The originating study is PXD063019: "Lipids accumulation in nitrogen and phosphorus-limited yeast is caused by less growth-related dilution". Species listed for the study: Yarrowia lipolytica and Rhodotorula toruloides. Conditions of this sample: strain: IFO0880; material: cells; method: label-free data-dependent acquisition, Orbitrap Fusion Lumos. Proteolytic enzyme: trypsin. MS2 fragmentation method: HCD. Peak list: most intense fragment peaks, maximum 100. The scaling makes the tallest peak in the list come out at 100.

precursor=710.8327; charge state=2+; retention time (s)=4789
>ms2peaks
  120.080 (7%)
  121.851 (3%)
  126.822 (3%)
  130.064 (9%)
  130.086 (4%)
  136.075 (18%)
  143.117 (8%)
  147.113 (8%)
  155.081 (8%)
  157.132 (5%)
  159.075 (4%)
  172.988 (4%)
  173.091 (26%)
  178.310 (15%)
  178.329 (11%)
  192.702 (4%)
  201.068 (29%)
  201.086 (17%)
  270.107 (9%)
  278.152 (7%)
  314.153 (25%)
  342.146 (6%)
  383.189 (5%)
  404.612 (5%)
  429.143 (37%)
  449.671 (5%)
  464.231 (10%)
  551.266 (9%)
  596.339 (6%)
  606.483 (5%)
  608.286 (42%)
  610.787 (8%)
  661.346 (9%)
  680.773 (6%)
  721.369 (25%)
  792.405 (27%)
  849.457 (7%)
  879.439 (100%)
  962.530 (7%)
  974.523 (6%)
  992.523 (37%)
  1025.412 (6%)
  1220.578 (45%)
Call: AEC[+125.0477]ISALGSWMK
Confidence: almost certain, 99%
PTMs: N-ethylmaleimide on C3
Elemental formula: C62H97N15O19S2
Monoisotopic mass: 1419.6527 Da
Matched intensity: 69%
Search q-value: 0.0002
Measured neutral mass: 1419.651 Da
Residues whose order the peaks leave open: A1-E2
Peak assignments: 130.086 y1-NH3 | 147.113 y1 | 159.075 internal SA | 173.091 a2 | 201.086 b2 | 278.152 y2 | 314.153 internal C[+125.0477]I-CO | 342.146 internal C[+125.0477]I | 429.143 b3 | 464.231 y3 | 551.266 y4 | 608.286 y5 | 610.787 y10++ | 721.369 y6 | 792.405 y7 | 879.439 y8 | 992.523 y9 | 1220.578 y10